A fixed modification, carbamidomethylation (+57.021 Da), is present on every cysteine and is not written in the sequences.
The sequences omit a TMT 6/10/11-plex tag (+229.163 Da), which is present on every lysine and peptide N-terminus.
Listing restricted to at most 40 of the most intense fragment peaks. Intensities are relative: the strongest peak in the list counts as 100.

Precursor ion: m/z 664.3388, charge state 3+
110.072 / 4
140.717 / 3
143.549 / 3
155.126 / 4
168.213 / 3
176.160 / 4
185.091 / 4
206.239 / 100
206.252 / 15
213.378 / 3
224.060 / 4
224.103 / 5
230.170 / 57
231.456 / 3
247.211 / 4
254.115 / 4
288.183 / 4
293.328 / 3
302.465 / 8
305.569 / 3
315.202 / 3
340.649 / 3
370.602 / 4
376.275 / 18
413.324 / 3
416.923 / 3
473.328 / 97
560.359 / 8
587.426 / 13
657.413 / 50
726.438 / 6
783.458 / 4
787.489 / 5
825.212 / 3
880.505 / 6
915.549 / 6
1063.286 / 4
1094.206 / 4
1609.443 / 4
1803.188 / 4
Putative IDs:
- KMS[Phospho]QPGS[Phospho]PSPK - very strong
Calculated mass: 1989.9969 Da
Matched intensity: 57%
Bonds covered: 5 of 10
Observed mass: 1989.995 Da
Peak labels:
- int(PS), 185.091
- cleaved tag, 230.170
- y1, 376.275
- y2, 473.328
- y3, 560.359
- b1, 587.426
- y4, 657.413
- y5-H3PO4, 726.438
- y6-H3PO4, 783.458
- b3-H3PO4, 787.489
- y7-H3PO4, 880.505
- b4-H3PO4, 915.549

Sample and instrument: Origin (species): Homo sapiens. Recorded for this sample: strain: MCF-7; material: cells; mixed conditions: estrogen; estrogen plus rapamycin. Recorded on Q Exactive.